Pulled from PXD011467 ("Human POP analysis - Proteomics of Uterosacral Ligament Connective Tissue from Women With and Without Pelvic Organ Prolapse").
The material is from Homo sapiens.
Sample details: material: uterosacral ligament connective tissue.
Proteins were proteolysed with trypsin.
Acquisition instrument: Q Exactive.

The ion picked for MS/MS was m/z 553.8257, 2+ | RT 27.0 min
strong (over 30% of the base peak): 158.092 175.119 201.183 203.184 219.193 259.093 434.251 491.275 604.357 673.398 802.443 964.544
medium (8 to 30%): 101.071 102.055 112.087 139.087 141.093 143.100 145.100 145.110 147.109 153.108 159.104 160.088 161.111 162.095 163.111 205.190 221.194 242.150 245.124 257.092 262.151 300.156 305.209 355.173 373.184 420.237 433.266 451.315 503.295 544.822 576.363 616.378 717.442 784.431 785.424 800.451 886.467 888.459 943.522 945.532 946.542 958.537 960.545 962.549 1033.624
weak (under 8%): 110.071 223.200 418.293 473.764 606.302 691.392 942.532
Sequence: (+304.21)-EGILQSR [firm, 99%]
Modified residues: an iTRAQ 8-plex tag on the N-terminus
Monoisotopic mass: 1105.6398 Da
Matched intensity: 31%
Backbone bonds with an ion: 6 of 6
Protein: Alpha-parvin (PARVA, Q9NVD7)
Taxon: Homo sapiens
Neutral mass: 1105.637 Da
Interpreted peaks: {"y1+": 175.119, "y2+": 262.151, "y4+": 503.295, "y5+": 616.378, "y6+": 673.398, "b1+": 434.251, "b2+": 491.275, "b3+": 604.357, "b4+": 717.442, "y1-NH3+": 158.092, "y2-NH3+": 245.124, "y3-NH3+": 373.184, "a3+": 576.363, "parent-H2O++": 544.822, "Q immonium": 101.071, "E immonium": 102.055, "R-NH3 immonium": 112.087, "intact tag": 305.209}